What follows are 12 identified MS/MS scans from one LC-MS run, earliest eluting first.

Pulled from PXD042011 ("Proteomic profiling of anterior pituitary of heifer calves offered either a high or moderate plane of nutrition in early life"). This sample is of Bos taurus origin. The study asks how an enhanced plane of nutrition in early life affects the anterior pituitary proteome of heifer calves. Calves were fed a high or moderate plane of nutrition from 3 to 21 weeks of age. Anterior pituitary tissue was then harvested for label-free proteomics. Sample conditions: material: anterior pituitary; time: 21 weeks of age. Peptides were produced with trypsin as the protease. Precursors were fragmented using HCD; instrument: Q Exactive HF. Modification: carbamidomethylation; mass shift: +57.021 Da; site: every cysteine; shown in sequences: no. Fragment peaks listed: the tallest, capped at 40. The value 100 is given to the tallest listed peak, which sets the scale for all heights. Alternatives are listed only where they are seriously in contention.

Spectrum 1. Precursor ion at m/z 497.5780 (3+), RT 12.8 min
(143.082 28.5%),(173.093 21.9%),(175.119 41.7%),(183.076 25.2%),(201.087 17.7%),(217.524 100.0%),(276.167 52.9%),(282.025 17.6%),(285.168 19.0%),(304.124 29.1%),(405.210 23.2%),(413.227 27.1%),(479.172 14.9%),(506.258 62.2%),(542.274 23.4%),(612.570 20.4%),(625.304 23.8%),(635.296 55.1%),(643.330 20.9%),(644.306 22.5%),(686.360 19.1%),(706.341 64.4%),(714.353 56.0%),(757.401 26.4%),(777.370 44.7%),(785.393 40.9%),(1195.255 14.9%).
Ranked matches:
* RQQETAAAETETR [99%]
Modifications: none
Elemental formula: C58H99N21O25
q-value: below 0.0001
Matched peaks: 175.119 = y1, 276.167 = y2, 405.210 = y3, 506.258 = y4, 635.296 = y5, 706.341 = y6, 777.370 = y7, 285.168 = b2, 413.227 = b3, 542.274 = b4, 714.353 = b6, 785.393 = b7, 625.304 = b5-H2O, 686.360 = a6, 757.401 = a7, 143.082 = int(AA), 173.093 = int(TA), 183.076 = int(AE-H2O), 201.087 = int(AE)

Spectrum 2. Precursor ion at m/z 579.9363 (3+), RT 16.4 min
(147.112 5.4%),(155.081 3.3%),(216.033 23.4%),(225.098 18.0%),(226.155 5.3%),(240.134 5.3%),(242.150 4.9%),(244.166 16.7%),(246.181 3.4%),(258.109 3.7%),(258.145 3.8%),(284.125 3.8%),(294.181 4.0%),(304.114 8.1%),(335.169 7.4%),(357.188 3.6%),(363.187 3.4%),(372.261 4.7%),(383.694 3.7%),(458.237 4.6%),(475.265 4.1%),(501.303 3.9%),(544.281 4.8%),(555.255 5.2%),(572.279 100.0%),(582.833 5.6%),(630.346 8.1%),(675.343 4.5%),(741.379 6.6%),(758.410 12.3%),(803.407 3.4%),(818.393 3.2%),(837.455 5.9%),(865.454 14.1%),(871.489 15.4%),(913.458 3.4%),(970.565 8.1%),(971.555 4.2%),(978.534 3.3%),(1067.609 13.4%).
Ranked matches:
* SHQNTQEGGHWLSEK [90%]
Modifications: none
Elemental formula: C73H108N24O26
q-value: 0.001
Matched peaks: 147.112 = y1, 363.187 = y3, 913.458 = y8, 225.098 = b2, 258.145 = y2-H2O

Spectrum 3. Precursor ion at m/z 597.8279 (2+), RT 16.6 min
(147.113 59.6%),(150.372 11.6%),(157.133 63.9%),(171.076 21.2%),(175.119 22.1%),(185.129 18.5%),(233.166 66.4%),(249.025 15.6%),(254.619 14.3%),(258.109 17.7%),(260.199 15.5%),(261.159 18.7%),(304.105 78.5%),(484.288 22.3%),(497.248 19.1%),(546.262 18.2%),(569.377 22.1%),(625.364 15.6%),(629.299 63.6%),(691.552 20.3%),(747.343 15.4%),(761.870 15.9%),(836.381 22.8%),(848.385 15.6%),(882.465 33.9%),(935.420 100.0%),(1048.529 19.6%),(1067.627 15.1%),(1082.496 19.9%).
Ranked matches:
* ALQEQHEVLK [99%]
Modifications: none
Elemental formula: C52H87N15O17
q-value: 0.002
Matched peaks: 147.113 = y1, 260.199 = y2, 625.364 = y5, 882.465 = y7, 185.129 = b2, 836.381 = b7, 1048.529 = b9, 497.248 = y8-NH3 2+, 157.133 = a2

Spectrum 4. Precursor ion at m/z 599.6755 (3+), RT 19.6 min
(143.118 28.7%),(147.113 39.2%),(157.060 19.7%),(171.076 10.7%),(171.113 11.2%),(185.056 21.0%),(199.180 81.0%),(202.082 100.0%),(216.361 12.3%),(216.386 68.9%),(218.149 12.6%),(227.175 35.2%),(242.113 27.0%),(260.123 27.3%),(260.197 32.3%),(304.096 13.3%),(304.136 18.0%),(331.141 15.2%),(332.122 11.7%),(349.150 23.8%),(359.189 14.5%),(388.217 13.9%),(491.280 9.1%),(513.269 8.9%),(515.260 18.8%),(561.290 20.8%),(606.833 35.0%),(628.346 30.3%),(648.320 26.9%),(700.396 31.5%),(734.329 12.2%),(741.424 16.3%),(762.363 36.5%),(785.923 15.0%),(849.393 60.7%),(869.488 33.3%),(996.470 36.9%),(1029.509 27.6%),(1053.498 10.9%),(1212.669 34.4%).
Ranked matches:
* LLTSAVPAESKPSKPSGK [90%]
Modifications: none
Elemental formula: C79H137N21O26
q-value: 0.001
Matched peaks: 147.113 = y1, 388.217 = y4, 700.396 = y7, 1212.669 = y12, 606.833 = y12 2+, 785.923 = y16 2+, 227.175 = b2, 199.180 = a2, 242.113 = int(PSG), 260.123 = int(TSA), 513.269 = int(PAESK)
Looks chimeric with: SNFSNSADDIK/2 at m/z 599.27, with 202.082 = b2, 260.197 = y2, 349.150 = b3, 561.290 = y5, 648.320 = y6, 762.363 = y7, 849.393 = y8, 996.470 = y9

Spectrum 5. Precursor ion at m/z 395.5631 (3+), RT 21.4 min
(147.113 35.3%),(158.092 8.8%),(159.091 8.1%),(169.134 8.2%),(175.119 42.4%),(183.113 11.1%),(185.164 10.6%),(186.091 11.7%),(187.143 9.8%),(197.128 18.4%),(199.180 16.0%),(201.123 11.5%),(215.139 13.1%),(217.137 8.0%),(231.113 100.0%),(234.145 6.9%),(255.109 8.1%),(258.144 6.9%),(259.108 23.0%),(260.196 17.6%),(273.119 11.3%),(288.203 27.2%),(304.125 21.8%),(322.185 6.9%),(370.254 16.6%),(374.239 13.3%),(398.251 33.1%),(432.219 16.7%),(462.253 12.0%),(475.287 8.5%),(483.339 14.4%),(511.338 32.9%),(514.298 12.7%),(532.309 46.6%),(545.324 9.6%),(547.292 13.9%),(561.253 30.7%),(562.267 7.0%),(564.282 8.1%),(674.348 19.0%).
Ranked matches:
* RAAVLLEQER [99%]
Modifications: none
Elemental formula: C50H89N17O16
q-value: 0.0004
Matched peaks: 175.119 = y1, 432.219 = y3, 561.253 = y4, 674.348 = y5, 398.251 = b4, 511.338 = b5, 158.092 = y1-NH3, 370.254 = a4, 483.339 = a5

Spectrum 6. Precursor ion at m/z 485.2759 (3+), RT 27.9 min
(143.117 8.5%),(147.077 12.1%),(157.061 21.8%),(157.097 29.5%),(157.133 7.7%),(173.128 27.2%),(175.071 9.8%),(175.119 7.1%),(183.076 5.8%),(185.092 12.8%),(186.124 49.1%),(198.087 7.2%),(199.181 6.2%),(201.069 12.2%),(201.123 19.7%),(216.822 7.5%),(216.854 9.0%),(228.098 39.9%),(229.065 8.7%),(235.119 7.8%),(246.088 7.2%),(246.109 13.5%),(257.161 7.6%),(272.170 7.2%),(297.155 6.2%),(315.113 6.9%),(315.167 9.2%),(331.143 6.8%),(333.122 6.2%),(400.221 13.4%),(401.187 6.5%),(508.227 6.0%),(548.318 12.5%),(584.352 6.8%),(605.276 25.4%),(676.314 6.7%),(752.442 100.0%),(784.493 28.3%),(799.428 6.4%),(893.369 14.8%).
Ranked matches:
* SSALSAGKPAVNVPR [99%]
Modifications: none
Elemental formula: C62H108N20O20
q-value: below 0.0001
Matched peaks: 175.119 = y1, 272.170 = y2, 186.124 = y3 2+, 584.352 = y5, 752.442 = y7, 548.318 = y11 2+, 175.071 = b2, 246.109 = b3, 799.428 = b9, 400.221 = b9 2+, 157.061 = b2-H2O, 228.098 = b3-H2O, 147.077 = a2, 173.128 = int(LS-CO), 201.123 = int(LS), 257.161 = int(AGK)

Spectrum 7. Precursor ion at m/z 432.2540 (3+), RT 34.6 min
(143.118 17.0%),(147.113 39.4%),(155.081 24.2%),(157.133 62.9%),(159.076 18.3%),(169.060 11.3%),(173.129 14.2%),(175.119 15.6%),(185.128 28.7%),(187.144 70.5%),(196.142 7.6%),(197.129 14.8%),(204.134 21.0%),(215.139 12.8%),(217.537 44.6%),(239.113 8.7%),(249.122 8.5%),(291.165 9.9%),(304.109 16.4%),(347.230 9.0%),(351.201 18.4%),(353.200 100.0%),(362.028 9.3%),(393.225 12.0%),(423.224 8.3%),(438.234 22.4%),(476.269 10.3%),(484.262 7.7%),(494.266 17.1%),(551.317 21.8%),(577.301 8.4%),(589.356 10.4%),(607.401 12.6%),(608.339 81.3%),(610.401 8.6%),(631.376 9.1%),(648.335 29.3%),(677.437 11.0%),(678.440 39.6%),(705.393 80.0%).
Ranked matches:
* QLAITHQVLSGK [90%]
Modifications: none
Elemental formula: C57H99N17O17
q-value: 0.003
Matched peaks: 147.113 = y1, 204.134 = y2, 291.165 = y3, 631.376 = y6

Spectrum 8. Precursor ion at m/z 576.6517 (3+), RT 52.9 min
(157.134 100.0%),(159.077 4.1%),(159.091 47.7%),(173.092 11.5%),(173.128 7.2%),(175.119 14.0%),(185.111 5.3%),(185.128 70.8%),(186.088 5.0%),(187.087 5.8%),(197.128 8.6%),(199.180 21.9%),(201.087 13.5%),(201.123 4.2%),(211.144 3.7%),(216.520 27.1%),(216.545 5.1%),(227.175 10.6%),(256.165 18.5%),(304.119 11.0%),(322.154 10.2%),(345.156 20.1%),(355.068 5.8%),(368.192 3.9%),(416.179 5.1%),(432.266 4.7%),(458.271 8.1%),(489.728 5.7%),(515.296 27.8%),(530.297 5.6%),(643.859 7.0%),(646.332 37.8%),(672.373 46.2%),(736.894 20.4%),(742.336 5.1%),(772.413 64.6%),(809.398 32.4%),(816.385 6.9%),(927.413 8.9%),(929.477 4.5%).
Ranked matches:
* ALAEGGGILSQVAETRR [90%]
Modifications: none
Elemental formula: C72H126N24O25
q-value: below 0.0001
Matched peaks: 175.119 = y1, 432.266 = y3, 530.297 = y9 2+, 643.859 = y12 2+, 672.373 = y13 2+, 736.894 = y14 2+, 772.413 = y15 2+, 185.128 = b2, 256.165 = b3, 929.477 = y8-NH3, 157.134 = a2, 173.092 = int(AE-CO), 173.128 = int(LS-CO), 199.180 = int(IL-CO), 201.087 = int(AE), 201.123 = int(LS), 227.175 = int(IL)

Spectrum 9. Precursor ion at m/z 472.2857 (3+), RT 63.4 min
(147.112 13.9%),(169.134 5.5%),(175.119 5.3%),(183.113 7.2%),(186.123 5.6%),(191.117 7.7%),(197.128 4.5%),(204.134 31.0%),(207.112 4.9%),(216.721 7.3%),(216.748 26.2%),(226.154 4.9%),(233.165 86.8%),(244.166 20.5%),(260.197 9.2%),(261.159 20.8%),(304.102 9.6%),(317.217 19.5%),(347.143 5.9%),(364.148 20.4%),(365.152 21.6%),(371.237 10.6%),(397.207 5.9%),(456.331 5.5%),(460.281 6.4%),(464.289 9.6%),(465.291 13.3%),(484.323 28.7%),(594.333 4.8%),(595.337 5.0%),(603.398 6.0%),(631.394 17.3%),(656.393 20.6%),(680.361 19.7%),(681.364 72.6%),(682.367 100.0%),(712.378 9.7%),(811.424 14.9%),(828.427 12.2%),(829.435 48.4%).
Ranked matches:
* RTLLFQPVAELK [90%]
Modifications: none
Elemental formula: C66H111N17O17
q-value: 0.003
Matched peaks: 147.112 = y1, 260.197 = y2, 460.281 = y4, 656.393 = y6, 371.237 = b3, 186.123 = b3 2+, 484.323 = b4, 631.394 = b5, 456.331 = a4, 603.398 = a5

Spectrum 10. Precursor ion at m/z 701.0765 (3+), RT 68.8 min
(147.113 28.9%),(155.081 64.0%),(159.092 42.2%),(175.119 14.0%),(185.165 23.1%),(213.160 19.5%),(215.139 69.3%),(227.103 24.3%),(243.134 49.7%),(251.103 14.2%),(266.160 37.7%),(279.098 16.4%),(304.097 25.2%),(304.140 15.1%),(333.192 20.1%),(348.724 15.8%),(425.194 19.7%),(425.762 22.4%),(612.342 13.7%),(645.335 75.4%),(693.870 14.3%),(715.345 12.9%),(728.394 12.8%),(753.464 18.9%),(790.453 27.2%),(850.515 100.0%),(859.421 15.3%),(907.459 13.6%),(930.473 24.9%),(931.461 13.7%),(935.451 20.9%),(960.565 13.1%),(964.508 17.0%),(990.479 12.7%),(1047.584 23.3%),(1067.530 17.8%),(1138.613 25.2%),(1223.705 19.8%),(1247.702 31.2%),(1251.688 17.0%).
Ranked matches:
* VLLTRPGEGGTGLPGPPLITR [90%]
Modifications: none
Elemental formula: C94H161N27O27
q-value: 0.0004
Matched peaks: 175.119 = y1, 348.724 = y6 2+, 753.464 = y7, 850.515 = y8, 425.762 = y8 2+, 213.160 = b2, 1138.613 = b12, 185.165 = a2

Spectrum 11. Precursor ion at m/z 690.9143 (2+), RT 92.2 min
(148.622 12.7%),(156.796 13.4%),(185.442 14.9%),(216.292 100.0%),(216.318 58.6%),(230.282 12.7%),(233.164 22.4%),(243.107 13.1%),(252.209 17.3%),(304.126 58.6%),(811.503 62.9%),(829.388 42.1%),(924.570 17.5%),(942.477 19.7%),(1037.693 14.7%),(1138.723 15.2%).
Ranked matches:
* NQTLIPLLLEAR [90%]
Modifications: none
Elemental formula: C62H109N17O18
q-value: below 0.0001
Matched peaks: 811.503 = y7, 924.570 = y8, 1138.723 = y10, 243.107 = b2

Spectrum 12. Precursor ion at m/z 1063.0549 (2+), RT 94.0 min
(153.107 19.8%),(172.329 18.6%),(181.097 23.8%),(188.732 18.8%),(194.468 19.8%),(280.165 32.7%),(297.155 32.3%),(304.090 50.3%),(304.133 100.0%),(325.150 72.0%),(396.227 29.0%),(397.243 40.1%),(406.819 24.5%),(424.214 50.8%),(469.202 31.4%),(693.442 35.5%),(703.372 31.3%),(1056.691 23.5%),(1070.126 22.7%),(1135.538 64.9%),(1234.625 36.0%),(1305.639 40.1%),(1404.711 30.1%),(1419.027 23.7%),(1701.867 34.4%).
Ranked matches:
* [Gln->pyro-Glu]-QNVVPTVVAVGSDVDTDVLSK [90%]
Modifications: cyclisation to pyroglutamate on the N-terminus
Elemental formula: C92H153N23O34
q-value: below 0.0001
Matched peaks: 1135.538 = y11, 1234.625 = y12, 1305.639 = y13, 1404.711 = y14, 1701.867 = y17, 325.150 = b3, 424.214 = b4, 703.372 = b7-H2O, 297.155 = a3, 397.243 = int(VVPT)